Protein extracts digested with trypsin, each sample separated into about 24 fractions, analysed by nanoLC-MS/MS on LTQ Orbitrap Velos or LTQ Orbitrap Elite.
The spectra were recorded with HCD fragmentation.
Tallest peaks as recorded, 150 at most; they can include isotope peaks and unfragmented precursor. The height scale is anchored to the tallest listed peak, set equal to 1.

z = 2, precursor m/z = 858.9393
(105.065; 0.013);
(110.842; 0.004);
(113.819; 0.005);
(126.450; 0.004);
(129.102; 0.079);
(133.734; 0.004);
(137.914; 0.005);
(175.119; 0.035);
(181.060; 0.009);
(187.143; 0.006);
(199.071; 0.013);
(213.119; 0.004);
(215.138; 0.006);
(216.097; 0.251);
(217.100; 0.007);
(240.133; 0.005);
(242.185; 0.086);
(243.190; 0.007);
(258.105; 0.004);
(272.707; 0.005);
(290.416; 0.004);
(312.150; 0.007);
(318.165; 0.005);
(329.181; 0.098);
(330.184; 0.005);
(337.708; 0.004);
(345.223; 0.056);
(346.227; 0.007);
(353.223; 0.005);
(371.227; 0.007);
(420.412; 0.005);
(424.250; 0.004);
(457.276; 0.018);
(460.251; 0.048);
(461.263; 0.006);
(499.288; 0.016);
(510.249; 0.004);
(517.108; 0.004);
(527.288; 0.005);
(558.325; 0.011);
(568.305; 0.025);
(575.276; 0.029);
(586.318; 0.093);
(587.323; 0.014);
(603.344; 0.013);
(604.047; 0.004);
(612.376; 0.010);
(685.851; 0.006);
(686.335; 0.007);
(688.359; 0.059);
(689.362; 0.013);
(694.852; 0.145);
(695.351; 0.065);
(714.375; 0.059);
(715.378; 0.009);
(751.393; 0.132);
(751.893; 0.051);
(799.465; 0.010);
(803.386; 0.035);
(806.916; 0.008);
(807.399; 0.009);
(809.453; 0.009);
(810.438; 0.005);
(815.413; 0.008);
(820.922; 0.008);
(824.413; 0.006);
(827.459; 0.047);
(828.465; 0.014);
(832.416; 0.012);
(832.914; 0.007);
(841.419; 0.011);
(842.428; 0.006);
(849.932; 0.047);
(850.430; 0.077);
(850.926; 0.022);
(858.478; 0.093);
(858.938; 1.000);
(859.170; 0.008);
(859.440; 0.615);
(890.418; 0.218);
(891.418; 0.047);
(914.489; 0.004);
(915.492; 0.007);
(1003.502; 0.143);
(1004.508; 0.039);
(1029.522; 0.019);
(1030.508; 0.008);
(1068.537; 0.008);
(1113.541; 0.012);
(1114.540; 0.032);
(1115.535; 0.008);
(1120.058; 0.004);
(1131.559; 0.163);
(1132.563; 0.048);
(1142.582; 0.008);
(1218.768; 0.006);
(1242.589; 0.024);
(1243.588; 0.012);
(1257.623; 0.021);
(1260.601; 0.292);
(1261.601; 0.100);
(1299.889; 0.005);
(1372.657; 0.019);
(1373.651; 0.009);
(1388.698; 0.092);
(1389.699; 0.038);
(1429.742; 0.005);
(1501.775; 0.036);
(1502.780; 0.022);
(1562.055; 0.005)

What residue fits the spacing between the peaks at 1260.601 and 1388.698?
The interval measures 128.097 and matches lysine (K), residue mass 128.095.

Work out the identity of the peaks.
y1: 175.119
y3: 345.223
y4: 460.251
y5: 575.276
y6: 688.359
y7: 803.386
y8: 890.418
y9: 1003.502
y10: 1131.559
y11: 1260.601
y12: 1388.698
y12^2: 694.852
y13: 1501.775
y13^2: 751.393
b2: 216.097
b3: 329.181
b4: 457.276
b5: 586.318
b6: 714.375
b7: 827.459
b8: 914.489
b9: 1029.522
b11: 1257.623
b12: 1372.657
y10-18: 1113.541
y10-17: 1114.540
y11-18: 1242.589
y12-18^2: 685.851
y12-17^2: 686.335
y14-17^2: 806.916
b2-17: 199.071
b5-18: 568.305
b7-18: 809.453
b7-17: 810.438
a5: 558.325
a7: 799.465
p-18^2: 849.932
p-17^2: 850.430
p^2: 858.938
LK internal: 242.185
EQ internal: 258.105
LKE internal: 371.227
QLKE internal: 499.288
b2 isotope: 217.100
LK internal isotope: 243.190
b3 isotope: 330.184
y3 isotope: 346.227
b5 isotope: 587.323
y6 isotope: 689.362
y12^2 isotope: 695.351
b6 isotope: 715.378
y13^2 isotope: 751.893
b7 isotope: 828.465
p-17^2 isotope: 850.926
p^2 isotope: 859.440
y8 isotope: 891.418
y9 isotope: 1004.508
y10-17 isotope: 1115.535
y10 isotope: 1132.563
y11-18 isotope: 1243.588
y11 isotope: 1261.601
b12 isotope: 1373.651
y12 isotope: 1389.699
y13 isotope: 1502.780

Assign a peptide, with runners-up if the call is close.
#1 SQLKEQISDIDDAVR [99%]